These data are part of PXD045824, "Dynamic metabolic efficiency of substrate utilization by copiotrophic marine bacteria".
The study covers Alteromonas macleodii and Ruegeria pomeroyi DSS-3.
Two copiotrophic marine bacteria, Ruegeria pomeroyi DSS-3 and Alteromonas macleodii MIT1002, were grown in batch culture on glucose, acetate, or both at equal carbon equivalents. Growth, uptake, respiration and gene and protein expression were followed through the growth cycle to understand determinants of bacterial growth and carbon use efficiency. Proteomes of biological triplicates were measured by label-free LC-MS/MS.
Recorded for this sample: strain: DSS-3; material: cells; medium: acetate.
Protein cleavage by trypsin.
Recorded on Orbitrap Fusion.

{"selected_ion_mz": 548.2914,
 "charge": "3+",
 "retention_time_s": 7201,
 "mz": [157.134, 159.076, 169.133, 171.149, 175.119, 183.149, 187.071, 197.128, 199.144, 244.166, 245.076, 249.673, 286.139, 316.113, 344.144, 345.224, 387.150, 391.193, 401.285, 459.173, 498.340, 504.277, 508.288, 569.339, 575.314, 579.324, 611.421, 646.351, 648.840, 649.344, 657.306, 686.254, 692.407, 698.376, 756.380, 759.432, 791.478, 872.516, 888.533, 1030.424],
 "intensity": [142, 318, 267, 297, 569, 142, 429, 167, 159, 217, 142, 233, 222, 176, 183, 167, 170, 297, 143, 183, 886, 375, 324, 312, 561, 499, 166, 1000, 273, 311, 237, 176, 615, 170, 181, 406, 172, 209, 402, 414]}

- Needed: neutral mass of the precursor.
  1641.852 Da, where the mass equals 3 times (m/z − 1.00728).

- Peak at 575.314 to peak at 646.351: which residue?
  For a gap of 71.037, the match is alanine (A), with residue mass 71.037.

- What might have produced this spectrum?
  GEVVDEAALIAALSER
Chance of being right: 99%
Not ruled out: none

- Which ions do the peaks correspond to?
  a2 = 159.076, y1 = 175.119, b2 = 187.071, b3 = 286.139, int. DEA = 316.113, int. VDE = 344.144, int. DEAA = 387.150, y3 = 391.193, y4 = 504.277, y5 = 575.314, y6 = 646.351, y7 = 759.432, y8 = 872.516

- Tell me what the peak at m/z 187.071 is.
  m/z 187.071 is b2: the first 2 residues (GE), charge 1+.